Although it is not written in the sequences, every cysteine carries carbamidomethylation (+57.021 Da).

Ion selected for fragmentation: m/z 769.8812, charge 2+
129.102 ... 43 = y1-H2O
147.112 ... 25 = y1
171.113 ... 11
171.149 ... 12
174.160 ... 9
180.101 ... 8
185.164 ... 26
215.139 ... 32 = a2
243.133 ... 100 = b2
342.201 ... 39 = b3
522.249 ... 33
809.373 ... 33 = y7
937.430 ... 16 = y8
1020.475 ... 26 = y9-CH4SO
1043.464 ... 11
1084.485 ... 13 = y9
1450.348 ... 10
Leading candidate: LEVIM(ox)QTSSMQQK, high
Theoretical neutral mass: 1537.7480 Da; Mass error: -0.1 ppm; Share of listed intensity explained: 73%; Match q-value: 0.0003; Neutral mass: 1537.748 Da

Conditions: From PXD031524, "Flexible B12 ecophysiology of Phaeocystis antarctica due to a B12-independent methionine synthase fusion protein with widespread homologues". Source organism: Phaeocystis antarctica. The protein sample was treated with trypsin for digestion. Recorded on Q Exactive.